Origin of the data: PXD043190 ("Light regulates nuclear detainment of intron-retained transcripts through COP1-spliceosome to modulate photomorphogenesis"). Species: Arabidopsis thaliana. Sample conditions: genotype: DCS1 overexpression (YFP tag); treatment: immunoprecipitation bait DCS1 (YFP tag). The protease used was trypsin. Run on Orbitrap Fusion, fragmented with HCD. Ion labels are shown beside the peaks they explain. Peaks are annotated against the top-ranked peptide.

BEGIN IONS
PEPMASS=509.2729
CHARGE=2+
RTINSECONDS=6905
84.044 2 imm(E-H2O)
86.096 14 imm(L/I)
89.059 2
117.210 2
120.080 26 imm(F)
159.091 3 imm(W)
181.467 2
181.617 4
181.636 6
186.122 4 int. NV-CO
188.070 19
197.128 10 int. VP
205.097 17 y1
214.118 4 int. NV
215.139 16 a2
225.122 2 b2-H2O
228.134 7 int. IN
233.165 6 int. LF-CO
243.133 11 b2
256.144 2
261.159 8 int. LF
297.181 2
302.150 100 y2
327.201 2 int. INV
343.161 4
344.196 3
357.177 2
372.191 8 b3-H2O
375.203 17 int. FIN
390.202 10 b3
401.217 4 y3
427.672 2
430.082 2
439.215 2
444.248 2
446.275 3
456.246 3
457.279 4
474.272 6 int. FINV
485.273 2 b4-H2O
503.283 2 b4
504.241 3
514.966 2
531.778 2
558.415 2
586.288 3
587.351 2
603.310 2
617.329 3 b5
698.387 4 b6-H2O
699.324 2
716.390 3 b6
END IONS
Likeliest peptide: ELFINVPW (confident, 99%)
Mass error: -1.8 ppm
Matched intensity: 78%
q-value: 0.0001
Precursor neutral mass: 1016.531 Da
Order taken from the database: E1-L2